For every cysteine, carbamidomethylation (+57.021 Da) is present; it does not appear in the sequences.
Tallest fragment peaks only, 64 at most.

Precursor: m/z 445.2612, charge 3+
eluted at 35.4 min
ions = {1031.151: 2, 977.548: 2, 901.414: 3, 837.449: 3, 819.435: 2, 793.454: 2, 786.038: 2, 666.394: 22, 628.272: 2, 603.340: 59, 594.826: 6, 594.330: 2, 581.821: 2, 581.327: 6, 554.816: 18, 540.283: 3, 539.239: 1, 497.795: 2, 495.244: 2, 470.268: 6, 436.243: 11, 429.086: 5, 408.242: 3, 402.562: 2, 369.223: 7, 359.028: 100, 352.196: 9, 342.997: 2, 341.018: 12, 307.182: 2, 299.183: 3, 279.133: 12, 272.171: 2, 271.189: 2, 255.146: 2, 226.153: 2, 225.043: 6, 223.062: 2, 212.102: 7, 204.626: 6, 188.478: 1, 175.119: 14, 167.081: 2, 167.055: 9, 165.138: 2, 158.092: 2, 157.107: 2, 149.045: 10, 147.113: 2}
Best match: KPNATRPVTPPR
How sure: 0.99
Runners-up: -
Mods: none
Chemical formula: C58H100N20O16
Error: -0.6 ppm
Bond coverage: 8 of 11
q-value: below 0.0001
From protein: Serine/threonine-protein phosphatase PP1-gamma catalytic subunit (PPP1CC, P36873)
Taxon: Homo sapiens
Precursor neutral mass: 1332.762 Da
Order not shown by the fragments: A4-R6, P7-V8
Peak annotations: y1 175.12; y2 272.17; y3 369.22; y4 470.27; y6 666.39; y9²⁺ 497.80; y10²⁺ 554.82; y11²⁺ 603.34; y11³⁺ 402.56; b2 226.15; y1-H2O 157.11; y1-NH3 158.09; y2-NH3 255.15; y3-NH3 352.20; y9-NH3 977.55; y11-H2O²⁺ 594.33; y11-NH3²⁺ 594.83; internal-PN 212.10

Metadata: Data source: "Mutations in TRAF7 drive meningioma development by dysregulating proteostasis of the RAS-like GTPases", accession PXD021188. Species sampled: Homo sapiens. Conditions of this sample: material: primary meningeal cells; extract: tryptic digest, total proteome. Protein cleavage by trypsin. These spectra were measured on Q Exactive HF.